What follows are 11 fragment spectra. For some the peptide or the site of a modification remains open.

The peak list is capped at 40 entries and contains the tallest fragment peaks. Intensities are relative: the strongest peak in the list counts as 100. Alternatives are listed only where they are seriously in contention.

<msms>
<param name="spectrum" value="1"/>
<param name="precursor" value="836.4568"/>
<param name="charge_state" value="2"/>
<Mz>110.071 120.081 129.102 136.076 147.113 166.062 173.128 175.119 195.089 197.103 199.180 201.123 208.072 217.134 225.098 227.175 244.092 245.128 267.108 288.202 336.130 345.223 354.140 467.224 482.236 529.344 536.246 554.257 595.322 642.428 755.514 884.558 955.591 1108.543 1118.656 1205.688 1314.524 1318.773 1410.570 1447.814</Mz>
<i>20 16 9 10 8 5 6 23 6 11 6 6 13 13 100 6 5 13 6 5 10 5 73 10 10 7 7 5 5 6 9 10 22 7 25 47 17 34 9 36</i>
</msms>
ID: SHELSYAEILALGLR, near certain
Modifications: none
Backbone bonds with an ion: 12 of 14
Marked peaks: 225.098 = b2, 354.140 = b3, 1205.688 = y11, 1447.814 = y13, 1318.773 = y12, 1118.656 = y10, 175.119 = y1, 955.591 = y9, 110.071 = immonium H, 197.103 = a2, 336.130 = b3-18, 467.224 = b4, 136.076 = immonium Y, 884.558 = y8, 755.514 = y7, 529.344 = y5, 536.246 = b5-18, 227.175 = internal-IL, 173.128 = internal-LS-28, 642.428 = y6, 267.108 = internal-HE, 201.123 = internal-LS, 199.180 = internal-IL-28, 288.202 = y2, 345.223 = y3, 554.257 = b5

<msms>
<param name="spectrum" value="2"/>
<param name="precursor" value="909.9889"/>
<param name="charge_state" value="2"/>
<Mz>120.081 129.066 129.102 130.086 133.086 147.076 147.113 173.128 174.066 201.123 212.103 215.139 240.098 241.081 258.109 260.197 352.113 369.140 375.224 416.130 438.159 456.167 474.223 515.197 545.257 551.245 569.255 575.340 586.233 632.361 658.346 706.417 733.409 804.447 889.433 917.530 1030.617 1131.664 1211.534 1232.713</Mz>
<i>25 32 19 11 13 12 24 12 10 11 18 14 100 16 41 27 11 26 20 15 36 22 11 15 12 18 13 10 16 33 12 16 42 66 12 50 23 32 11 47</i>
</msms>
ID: EQESLTTLLATGSLDLK, near certain
Modifications: none
Backbone bonds with an ion: 12 of 16
Marked peaks: 240.098 = b2-18, 804.447 = y8, 917.530 = y9, 1232.713 = y12, 733.409 = y7, 258.109 = b2, 632.361 = y6, 1131.664 = y11, 260.197 = y2, 369.140 = b3-18, 147.113 = y1, 1030.617 = y10, 375.224 = y3, 129.102 = y1-18, 241.081 = b2-17, 215.139 = internal-LT, 569.255 = b5-18, 173.128 = internal-SL-28, 201.123 = internal-SL, 130.086 = y1-17, 575.340 = y5

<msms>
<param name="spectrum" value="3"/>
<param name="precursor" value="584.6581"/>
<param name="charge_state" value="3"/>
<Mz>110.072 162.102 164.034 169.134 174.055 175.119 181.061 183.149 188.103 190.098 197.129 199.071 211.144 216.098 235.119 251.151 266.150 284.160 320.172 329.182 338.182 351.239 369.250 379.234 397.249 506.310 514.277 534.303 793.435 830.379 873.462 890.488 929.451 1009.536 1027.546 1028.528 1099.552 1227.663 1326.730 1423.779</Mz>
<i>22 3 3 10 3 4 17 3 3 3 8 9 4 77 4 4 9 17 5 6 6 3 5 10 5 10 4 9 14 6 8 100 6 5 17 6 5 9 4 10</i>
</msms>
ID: SQLPVSIHPPLFFNR, near certain
Modifications: none
Backbone bonds with an ion: 8 of 14
Marked peaks: 890.488 = y7, 216.098 = b2, 110.072 = immonium H, 1027.546 = y8, 284.160 = internal-PVS, 793.435 = y6, 169.134 = internal-PV-28, 1423.779 = y12, 1227.663 = y10, 266.150 = internal-PVS-18, 534.303 = internal-PVSIH, 199.071 = b2-17, 873.462 = y7-17, 197.129 = internal-PV, 338.182 = internal-SIH, 329.182 = b3, 320.172 = internal-SIH-18, 235.119 = internal-HP, 175.119 = y1, 1326.730 = y11, 514.277 = y8^2+, 251.151 = internal-IH, 211.144 = internal-LP, 188.103 = a2, 183.149 = internal-LP-28

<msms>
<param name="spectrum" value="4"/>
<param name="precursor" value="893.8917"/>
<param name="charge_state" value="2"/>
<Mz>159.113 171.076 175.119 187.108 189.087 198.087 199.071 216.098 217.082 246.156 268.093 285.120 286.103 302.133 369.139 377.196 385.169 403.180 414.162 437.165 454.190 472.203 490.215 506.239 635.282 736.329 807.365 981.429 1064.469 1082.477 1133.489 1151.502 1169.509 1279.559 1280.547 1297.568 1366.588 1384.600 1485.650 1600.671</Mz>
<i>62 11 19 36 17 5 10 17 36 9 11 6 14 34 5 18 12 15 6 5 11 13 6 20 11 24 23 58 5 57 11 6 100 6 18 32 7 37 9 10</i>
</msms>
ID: SVDTSQSTSSATEEMAR, near certain
Modifications: none
Backbone bonds with an ion: 14 of 16
Marked peaks: 1169.509 = y11, 159.113 = a2, 981.429 = y9, 1082.477 = y10, 1384.600 = y13, 217.082 = internal-DT, 187.108 = b2, 302.133 = b3, 1297.568 = y12, 736.329 = y6, 807.365 = y7, 506.239 = y4, 175.119 = y1, 1280.547 = y12-17, 377.196 = y3, 189.087 = internal-TS, 216.098 = internal-SQ, 403.180 = b4, 472.203 = b5-18, 385.169 = b4-18, 635.282 = y5, 171.076 = internal-TS-18, 1600.671 = y15, 199.071 = internal-DT-18, 246.156 = y2, 1485.650 = y14, 1366.588 = y13-18, 1279.559 = y12-18, 1151.502 = y11-18, 490.215 = b5, 198.087 = internal-SQ-18, 1064.469 = y10-18

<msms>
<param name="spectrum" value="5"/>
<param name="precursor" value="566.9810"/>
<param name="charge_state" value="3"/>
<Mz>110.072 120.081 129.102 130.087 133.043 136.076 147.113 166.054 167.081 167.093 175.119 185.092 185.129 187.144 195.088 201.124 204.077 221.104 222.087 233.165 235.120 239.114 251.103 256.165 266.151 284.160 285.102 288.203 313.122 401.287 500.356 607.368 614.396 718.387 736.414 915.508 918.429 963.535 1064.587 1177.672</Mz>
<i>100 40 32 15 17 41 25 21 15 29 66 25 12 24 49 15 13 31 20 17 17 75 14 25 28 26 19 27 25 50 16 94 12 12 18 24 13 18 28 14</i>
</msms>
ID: THPSVLTNLEPHVVR, very likely
Modifications: none
Backbone bonds with an ion: 6 of 14
Marked peaks: 110.072 = immonium H, 607.368 = y5, 239.114 = b2, 175.119 = y1, 221.104 = b2-18, 1064.587 = y9, 266.151 = internal-PSV-18, 284.160 = internal-PSV, 963.535 = b9, 736.414 = y6, 1177.672 = y10, 718.387 = b7-18

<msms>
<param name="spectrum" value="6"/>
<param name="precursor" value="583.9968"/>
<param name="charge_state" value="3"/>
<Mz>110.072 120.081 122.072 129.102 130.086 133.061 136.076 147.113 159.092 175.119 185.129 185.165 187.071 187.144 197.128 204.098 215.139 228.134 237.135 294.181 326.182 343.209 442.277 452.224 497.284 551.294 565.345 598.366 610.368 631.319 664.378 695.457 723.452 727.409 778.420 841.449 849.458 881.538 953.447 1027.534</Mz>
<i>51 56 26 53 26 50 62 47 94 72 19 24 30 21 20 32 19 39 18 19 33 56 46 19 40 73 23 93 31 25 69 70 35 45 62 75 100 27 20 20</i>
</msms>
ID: RKPDLLWNEGVVPAR, near certain
Modifications: none
Backbone bonds with an ion: 9 of 14
Marked peaks: 159.092 = immonium W, 598.366 = y6, 841.449 = y8, 175.119 = y1, 695.457 = a6, 343.209 = y3, 442.277 = y4, 727.409 = y7, 497.284 = b4, 723.452 = b6, 326.182 = y3-17, 610.368 = b5, 1027.534 = y9

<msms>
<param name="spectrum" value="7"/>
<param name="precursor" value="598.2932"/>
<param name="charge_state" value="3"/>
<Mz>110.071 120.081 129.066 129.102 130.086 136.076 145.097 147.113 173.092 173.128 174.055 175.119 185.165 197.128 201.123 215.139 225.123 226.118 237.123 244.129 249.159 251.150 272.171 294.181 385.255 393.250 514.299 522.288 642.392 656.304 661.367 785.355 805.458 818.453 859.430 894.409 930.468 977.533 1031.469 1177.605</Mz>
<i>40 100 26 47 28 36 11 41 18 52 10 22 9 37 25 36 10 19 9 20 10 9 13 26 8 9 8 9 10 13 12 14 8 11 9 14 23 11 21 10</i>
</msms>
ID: EIGSVIYHGWENFNK, toss-up
Marked peaks: 120.081 = immonium F, 129.102 = y1-18, 147.113 = y1, 110.071 = immonium H, 215.139 = a2, 136.076 = immonium Y, 130.086 = y1-17, 1031.469 = y8, 244.129 = y2-17, 894.409 = y7, 225.123 = b2-18

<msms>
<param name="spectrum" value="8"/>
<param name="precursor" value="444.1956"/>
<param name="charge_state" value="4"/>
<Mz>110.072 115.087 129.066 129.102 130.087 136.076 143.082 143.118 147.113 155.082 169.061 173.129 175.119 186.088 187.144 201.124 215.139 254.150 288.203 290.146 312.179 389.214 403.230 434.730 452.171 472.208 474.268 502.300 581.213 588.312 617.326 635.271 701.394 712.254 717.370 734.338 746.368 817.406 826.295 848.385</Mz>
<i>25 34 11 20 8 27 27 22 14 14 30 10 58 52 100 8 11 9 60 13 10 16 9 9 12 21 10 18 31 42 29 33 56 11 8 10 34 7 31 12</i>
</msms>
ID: TLPC(cam)GHEMNVYC(cam)HR, near certain
Modifications: carbamidomethylation on C4 and carbamidomethylation on C12
Backbone bonds with an ion: 7 of 13
Marked peaks: 187.144 = a2, 175.119 = y1, 635.271 = y4, 581.213 = internal-PC(cam)GHE, 136.076 = immonium Y, 110.072 = immonium H, 472.208 = y3, 452.171 = internal-PC(cam)GH, 848.385 = y6, 712.254 = internal-PC(cam)GHEM, 215.139 = b2, 312.179 = y2, 734.338 = y5

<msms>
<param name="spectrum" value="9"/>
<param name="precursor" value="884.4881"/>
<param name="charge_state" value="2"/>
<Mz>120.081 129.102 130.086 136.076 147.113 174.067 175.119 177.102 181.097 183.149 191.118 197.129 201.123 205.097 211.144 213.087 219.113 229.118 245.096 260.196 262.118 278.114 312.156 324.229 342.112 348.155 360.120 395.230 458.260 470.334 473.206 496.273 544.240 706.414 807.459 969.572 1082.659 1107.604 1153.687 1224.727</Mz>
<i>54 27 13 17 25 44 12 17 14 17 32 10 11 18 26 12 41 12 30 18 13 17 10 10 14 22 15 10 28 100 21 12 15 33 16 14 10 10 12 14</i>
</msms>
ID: M(ox)PDLAAALANTNVPLIK, near certain
Modifications: oxidation on M1
Backbone bonds with an ion: 10 of 16
Marked peaks: 470.334 = y4, 245.096 = b2, 129.102 = y1-18, 147.113 = y1, 473.206 = b4, 260.196 = y2, 544.240 = b5, 360.120 = b3, 342.112 = b3-18, 969.572 = y9, 181.097 = b2-64, 1224.727 = y12, 130.086 = y1-17, 1153.687 = y11, 1082.659 = y10, 324.229 = internal-PLI

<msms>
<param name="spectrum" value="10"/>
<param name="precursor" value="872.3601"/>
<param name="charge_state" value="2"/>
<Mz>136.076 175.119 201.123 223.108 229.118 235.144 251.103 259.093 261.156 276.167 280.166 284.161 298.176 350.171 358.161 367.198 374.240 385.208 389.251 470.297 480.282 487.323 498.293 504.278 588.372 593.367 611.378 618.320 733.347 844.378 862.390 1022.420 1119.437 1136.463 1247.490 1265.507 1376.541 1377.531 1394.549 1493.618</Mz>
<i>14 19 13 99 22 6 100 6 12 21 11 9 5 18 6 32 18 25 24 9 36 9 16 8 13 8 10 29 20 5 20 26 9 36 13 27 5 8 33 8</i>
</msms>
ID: SYVEENC(cam)EDNDITR, near certain
Modifications: carbamidomethylation on C7
Backbone bonds with an ion: 12 of 13
Marked peaks: 251.103 = b2, 223.108 = a2, 1136.463 = y9, 1394.549 = y11, 618.320 = y5, 1265.507 = y10, 1022.420 = y8, 389.251 = y3, 229.118 = internal-VE, 276.167 = y2, 862.390 = y7, 733.347 = y6, 175.119 = y1, 350.171 = b3, 136.076 = immonium Y, 201.123 = internal-VE-28, 1247.490 = y10-18, 1119.437 = y9-17, 1493.618 = y12, 1377.531 = y11-17, 504.278 = y4, 259.093 = internal-EE, 358.161 = internal-VEE, 1376.541 = y11-18, 844.378 = y7-18

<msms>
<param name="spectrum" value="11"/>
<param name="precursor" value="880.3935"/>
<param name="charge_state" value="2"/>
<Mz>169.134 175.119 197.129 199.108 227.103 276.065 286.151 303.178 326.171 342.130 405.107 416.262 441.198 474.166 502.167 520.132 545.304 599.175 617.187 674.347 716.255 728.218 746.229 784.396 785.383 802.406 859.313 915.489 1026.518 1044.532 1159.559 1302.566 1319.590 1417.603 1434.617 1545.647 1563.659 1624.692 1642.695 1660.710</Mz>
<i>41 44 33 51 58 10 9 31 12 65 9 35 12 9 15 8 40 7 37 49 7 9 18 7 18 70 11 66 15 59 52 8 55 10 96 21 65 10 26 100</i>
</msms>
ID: VPEDC(cam)DELQEEIQR, near certain
Modifications: carbamidomethylation on C5
Backbone bonds with an ion: 13 of 13
Marked peaks: 1660.710 = y13, 1434.617 = y11, 802.406 = y6, 915.489 = y7, 1563.659 = y12, 342.130 = internal-PED, 1044.532 = y8, 227.103 = internal-PE, 1319.590 = y10, 1159.559 = y9, 199.108 = internal-PE-28, 674.347 = y5, 175.119 = y1, 169.134 = a2, 545.304 = y4, 617.187 = internal-PEDC(cam)D, 416.262 = y3, 197.129 = b2, 303.178 = y2, 1642.695 = y13-18, 1545.647 = y12-18, 785.383 = y6-17, 746.229 = internal-PEDC(cam)DE, 1026.518 = y8-18, 441.198 = b4, 326.171 = b3, 276.065 = internal-DC(cam), 286.151 = y2-17, 405.107 = internal-EDC(cam), 520.132 = internal-EDC(cam)D, 1302.566 = y10-17, 784.396 = y6-18, 716.255 = b6

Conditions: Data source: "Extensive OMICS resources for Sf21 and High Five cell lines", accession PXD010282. Species listed for the study: Spodoptera frugiperda and Trichoplusia ni. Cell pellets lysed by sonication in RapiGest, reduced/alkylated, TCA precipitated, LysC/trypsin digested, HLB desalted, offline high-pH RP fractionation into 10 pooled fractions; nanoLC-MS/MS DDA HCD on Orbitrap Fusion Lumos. The proteins had been digested by trypsin. These are deconvoluted peaks, so an ion of higher charge, the precursor included, can appear at its 1+ m/z.